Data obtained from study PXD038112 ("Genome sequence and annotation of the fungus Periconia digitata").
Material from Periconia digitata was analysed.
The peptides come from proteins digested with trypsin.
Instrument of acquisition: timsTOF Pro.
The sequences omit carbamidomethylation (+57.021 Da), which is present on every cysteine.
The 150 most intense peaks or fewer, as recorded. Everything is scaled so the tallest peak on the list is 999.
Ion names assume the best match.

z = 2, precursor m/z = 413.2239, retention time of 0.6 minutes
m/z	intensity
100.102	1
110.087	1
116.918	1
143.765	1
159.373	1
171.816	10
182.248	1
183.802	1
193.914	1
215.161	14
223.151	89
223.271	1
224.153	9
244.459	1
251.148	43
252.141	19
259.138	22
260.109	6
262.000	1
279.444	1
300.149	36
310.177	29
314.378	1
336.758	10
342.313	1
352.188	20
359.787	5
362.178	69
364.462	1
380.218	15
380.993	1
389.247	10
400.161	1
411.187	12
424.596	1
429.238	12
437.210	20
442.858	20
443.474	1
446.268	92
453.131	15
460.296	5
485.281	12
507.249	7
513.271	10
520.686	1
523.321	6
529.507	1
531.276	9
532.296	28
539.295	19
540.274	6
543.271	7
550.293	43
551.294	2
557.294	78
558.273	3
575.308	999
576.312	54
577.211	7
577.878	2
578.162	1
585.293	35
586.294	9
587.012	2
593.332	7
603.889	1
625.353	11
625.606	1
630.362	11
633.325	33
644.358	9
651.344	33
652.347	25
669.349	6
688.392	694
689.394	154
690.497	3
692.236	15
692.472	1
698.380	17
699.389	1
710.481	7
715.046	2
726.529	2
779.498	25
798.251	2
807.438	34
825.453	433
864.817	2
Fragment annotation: 389.247 y3 +ITR, 446.268 y4 +G, 575.308 y5 +E, 688.392 y6 +I, 251.148 b2 +HI, 437.210 b4 +EG, 550.293 b5 +I, 651.344 b6 +T, 259.138 y2-NH3, 429.238 y4-NH3, 557.294 y5-H2O, 362.178 b3-H2O, 633.325 b6-H2O, 223.151 a2, 825.453 prec, 224.153 a2 isotope, 551.294 b5 isotope, 576.312 y5 isotope, 652.347 b6 isotope, 689.394 y6 isotope
Sequence: HIEGITR
Match confidence: highly likely
PTMs: none; Calculated mass: 824.4505 Da; Mass error: -20.8 ppm; Intensity explained: 84%; From protein: Nascent polypeptide-associated complex subunit alpha (PDIGIT_LOCUS1399, A0A9W4XDZ3); Protein positions: 67-73; Taxon: Periconia digitata; Neutral mass: 824.433 Da; Residues the ladder does not order: none